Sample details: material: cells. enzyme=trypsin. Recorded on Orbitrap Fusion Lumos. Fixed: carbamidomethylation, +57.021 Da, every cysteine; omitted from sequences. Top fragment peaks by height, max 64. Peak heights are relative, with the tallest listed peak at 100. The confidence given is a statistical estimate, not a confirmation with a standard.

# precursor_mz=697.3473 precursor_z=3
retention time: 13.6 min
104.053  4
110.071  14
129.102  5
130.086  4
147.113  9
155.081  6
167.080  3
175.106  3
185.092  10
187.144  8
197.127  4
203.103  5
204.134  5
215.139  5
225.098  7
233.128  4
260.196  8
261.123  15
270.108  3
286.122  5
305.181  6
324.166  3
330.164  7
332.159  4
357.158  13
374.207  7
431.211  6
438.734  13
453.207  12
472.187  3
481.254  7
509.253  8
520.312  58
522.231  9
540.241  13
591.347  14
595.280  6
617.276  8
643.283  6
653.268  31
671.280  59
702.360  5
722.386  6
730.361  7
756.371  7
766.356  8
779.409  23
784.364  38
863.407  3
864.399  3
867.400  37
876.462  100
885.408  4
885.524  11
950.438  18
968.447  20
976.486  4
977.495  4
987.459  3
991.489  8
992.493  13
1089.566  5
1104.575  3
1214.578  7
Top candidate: HSVESMITTLDPGMAPYIK, probability 99%
Modified residues: none
Elemental formula: C92H148N22O29S2
Intensity explained: 85%
Bond coverage: 16 of 18
Measured neutral mass: 2089.020 Da
Order not fixed by the main ion series: H1-S2, P16-Y17
Identified fragments: 104.05 immonium M; 110.07 immonium H; 129.10 y1-H2O; 130.09 y1-NH3; 147.11 y1; 155.08 PG internal; 175.11 TT-CO internal; 185.09 TT-H2O internal; 187.14 IT-CO internal; 197.13 IT-H2O internal; 203.10 TT internal; 215.14 IT internal; 225.10 b2; 233.13 PY-CO internal; 260.20 y2; 261.12 PY internal; 270.11 DPG internal; 286.12 PGM internal; 324.17 b3; 330.16 TLD internal; 332.16 APY internal; 357.16 PGMA internal; 374.21 PYI internal; 431.21 TTLD internal; 438.73 y8^2+; 453.21 b4; 520.31 y4; 522.23 b5-H2O; 540.24 b5; 591.35 y5; 617.28 PGMAPY internal; 643.28 a6; 653.27 b6-H2O; 671.28 b6; 722.39 y6; 756.37 a7; 766.36 b7-H2O; 779.41 y7; 784.36 b7; 867.40 b8-H2O; 876.46 y8; 885.41 b8; 968.45 b9-H2O; 991.49 y9; 1104.58 y10; 1214.58 b11